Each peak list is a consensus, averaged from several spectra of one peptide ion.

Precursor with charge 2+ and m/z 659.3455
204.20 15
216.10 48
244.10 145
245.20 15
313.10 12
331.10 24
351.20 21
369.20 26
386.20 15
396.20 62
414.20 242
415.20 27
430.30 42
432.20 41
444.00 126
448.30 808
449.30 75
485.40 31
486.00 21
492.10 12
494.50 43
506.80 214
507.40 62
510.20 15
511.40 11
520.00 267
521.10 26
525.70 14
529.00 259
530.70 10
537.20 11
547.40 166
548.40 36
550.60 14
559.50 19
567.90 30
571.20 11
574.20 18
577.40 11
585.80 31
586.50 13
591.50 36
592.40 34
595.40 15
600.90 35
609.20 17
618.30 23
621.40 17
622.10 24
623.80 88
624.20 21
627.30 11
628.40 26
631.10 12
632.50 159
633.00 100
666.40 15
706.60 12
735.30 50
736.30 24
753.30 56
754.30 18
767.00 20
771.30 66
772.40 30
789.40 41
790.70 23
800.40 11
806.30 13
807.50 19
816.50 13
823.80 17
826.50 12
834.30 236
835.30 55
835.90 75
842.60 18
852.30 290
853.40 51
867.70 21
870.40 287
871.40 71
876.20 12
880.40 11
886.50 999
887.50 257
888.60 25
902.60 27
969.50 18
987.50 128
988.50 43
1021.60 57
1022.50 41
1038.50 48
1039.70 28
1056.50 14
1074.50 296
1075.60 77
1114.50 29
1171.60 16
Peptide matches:
1) GWSTPEIVPFGK: 99%
Formula: C63H92N14O17
Calculated monoisotopic mass: 1316.6765 Da
Organism: Schizosaccharomyces pombe
Order not shown by the fragments: G1-W2, E6-I7, G11-K12
Peak annotations:
351.20,y3
448.30,y4
547.40,y5
789.40,y7
886.50,y8
444.00,y8^2
987.50,y9
1074.50,y10
244.10,b2
331.10,b3
432.20,b4
771.30,b7
870.40,b8
1114.50,b10
430.30,y4-H2O
414.20,b4-H2O
753.30,b7-H2O
852.30,b8-H2O
216.10,a2
415.20,b4-H2O+i
449.30,y4+i
548.40,y5+i
754.30,b7-H2O+i
853.40,b8-H2O+i
871.40,b8+i
887.50,y8+i
988.50,y9+i
1075.60,y10+i

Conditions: Sample species: Schizosaccharomyces pombe. Frag. method: CID. Low-resolution MS/MS; allow 0.5 m/z on fragment masses.